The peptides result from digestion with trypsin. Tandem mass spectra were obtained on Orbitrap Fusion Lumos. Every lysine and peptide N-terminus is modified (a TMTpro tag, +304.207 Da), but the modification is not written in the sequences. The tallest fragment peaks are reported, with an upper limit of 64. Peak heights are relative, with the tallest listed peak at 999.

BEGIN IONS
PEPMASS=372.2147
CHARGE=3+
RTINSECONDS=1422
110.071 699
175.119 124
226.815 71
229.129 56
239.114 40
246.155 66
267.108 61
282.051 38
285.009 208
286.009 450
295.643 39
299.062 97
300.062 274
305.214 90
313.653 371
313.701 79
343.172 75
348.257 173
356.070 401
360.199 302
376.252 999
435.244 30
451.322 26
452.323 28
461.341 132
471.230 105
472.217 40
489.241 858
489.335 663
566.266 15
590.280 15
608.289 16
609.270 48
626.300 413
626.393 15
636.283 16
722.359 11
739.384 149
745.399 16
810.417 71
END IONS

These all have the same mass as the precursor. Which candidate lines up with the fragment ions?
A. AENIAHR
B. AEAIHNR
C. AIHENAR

Answer: C

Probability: 0.99
Peaks accounted for: b(1)+ 376.252; y(4)+ 489.241; immonium H 110.071; b(2)+ 489.335; y(5)+ 626.300; y(5)++ 313.653; y(3)+ 360.199; a(1)+ 348.257; y(6)+ 739.384; a(2)+ 461.341; y(1)+ 175.119; y(4)-H2O+ 471.230; whole tag 305.214; b(3)++ 313.701; y(3)-NH3+ 343.172; y(2)+ 246.155; internal-HE 267.108; y(2)-NH3+ 229.129; y(5)-NH3+ 609.270; internal-HE-CO 239.114; y(4)-NH3+ 472.217; b(5)++ 435.244; y(5)-H2O+ 608.289; b(3)+ 626.393; y(6)-NH3+ 722.359